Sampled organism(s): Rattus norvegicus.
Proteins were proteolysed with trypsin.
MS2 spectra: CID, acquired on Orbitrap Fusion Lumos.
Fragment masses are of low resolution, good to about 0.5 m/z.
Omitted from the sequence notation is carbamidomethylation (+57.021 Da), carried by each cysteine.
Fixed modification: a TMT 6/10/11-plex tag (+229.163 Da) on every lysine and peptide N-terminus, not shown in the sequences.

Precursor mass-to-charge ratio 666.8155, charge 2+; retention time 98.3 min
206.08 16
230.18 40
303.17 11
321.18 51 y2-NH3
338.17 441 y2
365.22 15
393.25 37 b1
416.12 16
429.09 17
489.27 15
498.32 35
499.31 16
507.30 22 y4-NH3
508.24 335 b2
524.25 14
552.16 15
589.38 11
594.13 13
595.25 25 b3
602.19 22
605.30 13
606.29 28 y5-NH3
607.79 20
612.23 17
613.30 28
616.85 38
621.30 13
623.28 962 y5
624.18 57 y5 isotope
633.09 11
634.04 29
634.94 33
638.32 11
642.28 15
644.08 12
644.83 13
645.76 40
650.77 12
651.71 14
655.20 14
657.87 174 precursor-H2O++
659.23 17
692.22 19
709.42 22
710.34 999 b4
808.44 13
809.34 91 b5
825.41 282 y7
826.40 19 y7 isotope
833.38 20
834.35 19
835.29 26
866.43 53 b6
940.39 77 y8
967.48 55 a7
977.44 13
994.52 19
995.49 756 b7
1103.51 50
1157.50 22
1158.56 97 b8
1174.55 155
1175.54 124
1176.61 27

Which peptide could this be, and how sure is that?
1. YDSDVGEYR (99%)

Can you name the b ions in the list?
b1, b2, b3, b4, b5, b6, b7 and b8.

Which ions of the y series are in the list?
y2, y5, y7 and y8.

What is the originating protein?
Rano class II histocompatibility antigen, B-1 beta chain (RT1-Bb, P29826), residues 67 to 75; it is shared, with other genes numbering 3.

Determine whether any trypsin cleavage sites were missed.
No missed sites.